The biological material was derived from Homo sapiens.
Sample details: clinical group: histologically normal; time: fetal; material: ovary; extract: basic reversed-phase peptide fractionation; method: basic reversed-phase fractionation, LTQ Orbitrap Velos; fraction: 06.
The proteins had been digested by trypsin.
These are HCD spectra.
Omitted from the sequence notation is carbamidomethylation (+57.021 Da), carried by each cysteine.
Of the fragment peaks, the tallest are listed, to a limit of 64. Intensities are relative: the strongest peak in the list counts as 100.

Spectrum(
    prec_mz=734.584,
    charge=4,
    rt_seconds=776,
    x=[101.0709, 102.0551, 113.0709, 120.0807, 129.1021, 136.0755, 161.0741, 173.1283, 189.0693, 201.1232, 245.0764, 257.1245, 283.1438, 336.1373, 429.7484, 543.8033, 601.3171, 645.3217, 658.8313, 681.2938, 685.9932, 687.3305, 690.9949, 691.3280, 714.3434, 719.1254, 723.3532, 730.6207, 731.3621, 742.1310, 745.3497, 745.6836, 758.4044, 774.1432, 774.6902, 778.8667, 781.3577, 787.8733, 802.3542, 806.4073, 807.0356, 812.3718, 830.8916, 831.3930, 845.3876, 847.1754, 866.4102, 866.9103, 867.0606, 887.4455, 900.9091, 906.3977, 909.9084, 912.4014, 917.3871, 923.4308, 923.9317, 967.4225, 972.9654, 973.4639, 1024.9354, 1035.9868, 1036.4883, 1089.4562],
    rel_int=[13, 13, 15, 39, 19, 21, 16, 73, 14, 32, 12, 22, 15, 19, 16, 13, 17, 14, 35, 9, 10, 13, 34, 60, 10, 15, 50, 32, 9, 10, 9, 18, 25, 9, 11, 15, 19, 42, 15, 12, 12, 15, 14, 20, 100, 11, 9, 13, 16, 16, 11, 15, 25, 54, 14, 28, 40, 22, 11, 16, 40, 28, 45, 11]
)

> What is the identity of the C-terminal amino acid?
The residue is arginine (R).

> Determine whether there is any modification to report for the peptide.
No, none.

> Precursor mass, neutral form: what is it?
Neutral mass = 4 × (m/z − 1.00728) = 2934.307 Da.

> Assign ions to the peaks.
102.0551: E immonium | 173.1283: a2 | 201.1232: b2 | 245.0764: internal ED | 429.7484: y8++ | 543.8033: y10++ | 601.3171: y11++ | 645.3217: b7 | 658.8313: y12++ | 681.2938: b13++ | 714.3434: y13-H2O++ | 723.3532: y13++ | 758.4044: b8 | 778.8667: y14-H2O++ | 787.8733: y14++ | 845.3876: y15++ | 887.4455: b9 | 900.9091: y16-H2O++ | 909.9084: y16++ | 912.4014: y25+++ | 967.4225: y17++ | 1024.9354: y18++ | 1089.4562: y19++

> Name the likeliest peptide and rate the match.
SLGKDGSLEDDEDEEDDLDEGVGGKRR
Confidence: 0.99